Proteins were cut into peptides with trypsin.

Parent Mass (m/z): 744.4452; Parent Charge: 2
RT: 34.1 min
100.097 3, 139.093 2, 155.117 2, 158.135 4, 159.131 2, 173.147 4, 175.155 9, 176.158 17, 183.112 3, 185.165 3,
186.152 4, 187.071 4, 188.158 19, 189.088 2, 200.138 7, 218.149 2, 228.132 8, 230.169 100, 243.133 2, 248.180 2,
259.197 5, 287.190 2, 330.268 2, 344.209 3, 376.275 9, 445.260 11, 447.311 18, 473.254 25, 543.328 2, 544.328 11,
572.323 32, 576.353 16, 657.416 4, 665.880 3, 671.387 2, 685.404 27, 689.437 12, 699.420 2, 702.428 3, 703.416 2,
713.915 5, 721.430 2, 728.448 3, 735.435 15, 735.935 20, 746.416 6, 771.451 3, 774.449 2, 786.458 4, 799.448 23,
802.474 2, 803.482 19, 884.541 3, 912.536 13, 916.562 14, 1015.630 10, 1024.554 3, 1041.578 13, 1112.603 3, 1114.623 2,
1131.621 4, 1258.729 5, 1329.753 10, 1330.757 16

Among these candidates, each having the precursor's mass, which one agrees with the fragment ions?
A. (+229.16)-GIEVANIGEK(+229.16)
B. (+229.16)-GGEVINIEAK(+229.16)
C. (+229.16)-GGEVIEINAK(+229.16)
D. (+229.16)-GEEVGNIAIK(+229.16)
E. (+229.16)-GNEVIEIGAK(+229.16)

B, sequence (+229.16)-GGEVINIEAK(+229.16).

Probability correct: 0.99
Peak identities:
m/z 187.07: internal GE
m/z 200.14: internal IN-CO
m/z 228.13: internal IN
m/z 230.17: cleaved tag
m/z 243.13: internal IE
m/z 259.20: a1
m/z 287.19: b1
m/z 344.21: b2
m/z 376.28: y1
m/z 445.26: a3
m/z 447.31: y2
m/z 473.25: b3
m/z 544.33: a4
m/z 572.32: b4
m/z 576.35: y3
m/z 685.40: b5
m/z 689.44: y4
m/z 735.44: prec-H2O²⁺
m/z 735.94: prec-NH3²⁺
m/z 771.45: a6
m/z 786.46: y5-NH3
m/z 799.45: b6
m/z 803.48: y5
m/z 884.54: a7
m/z 912.54: b7
m/z 916.56: y6
m/z 1015.63: y7
m/z 1024.55: b8-NH3
m/z 1041.58: b8
m/z 1112.60: b9